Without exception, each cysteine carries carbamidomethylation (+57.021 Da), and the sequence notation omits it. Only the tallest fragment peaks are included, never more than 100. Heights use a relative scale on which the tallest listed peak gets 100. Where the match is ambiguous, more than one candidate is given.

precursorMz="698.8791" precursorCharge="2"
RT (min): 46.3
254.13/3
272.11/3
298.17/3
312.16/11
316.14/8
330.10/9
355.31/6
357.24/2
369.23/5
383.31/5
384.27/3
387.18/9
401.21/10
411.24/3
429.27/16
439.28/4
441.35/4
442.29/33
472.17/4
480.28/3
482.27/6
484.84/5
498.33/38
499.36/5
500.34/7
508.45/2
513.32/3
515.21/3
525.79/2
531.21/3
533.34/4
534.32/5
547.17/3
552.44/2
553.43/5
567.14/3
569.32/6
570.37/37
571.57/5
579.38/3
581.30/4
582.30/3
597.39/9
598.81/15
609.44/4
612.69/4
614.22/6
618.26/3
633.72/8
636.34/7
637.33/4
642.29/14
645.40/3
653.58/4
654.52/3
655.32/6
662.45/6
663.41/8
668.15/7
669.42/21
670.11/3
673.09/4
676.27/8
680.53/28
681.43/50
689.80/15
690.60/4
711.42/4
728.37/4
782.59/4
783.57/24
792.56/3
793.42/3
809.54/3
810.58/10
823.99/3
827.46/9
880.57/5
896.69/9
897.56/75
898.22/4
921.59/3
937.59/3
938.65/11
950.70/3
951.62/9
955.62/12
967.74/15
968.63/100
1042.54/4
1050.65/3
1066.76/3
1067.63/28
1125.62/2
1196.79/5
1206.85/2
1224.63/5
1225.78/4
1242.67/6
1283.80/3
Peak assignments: {"254.13": "y2", "355.31": "y3", "442.29": "y4", "570.37": "y5", "669.42": "y6", "783.57": "y7", "897.56": "y8", "968.63": "y9", "1067.63": "y10", "598.81": "y11++", "642.29": "y12++", "330.10": "b3", "429.27": "b4", "500.34": "b5", "728.37": "b7", "827.46": "b8", "955.62": "b9", "1042.54": "b10", "1242.67": "b12", "552.44": "y5-H2O", "951.62": "y9-NH3", "312.16": "b3-H2O", "411.24": "b4-H2O", "482.27": "b5-H2O", "597.39": "b6-NH3", "711.42": "b7-NH3", "809.54": "b8-H2O", "937.59": "b9-H2O", "1125.62": "b11-H2O", "1224.63": "b12-H2O", "401.21": "a4", "689.80": "prec-H2O++", "571.57": "y5 13C", "1225.78": "b12-H2O 13C"}
Top candidate: ISEVANNVQSTVK(+8)
Reliability: 99%
Modified residues: a heavy SILAC label on K13
Calculated monoisotopic mass: 1395.7449 Da
Precursor mass error: -0.9 ppm
Backbone bonds with an ion: 12 of 12
Neutral mass: 1395.744 Da
Order not fixed by the main ion series: none

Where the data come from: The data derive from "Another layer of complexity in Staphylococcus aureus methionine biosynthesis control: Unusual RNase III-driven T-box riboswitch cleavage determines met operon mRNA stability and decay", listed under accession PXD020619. The sample was prepared from Staphylococcus aureus subsp. aureus str. Newman. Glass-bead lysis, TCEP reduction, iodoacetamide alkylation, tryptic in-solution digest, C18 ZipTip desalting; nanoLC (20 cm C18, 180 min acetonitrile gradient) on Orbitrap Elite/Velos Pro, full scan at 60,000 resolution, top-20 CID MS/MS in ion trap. The sample was digested using trypsin. The peptide ions were fragmented by CID. The fragment scans are low resolution (about ±0.5 m/z).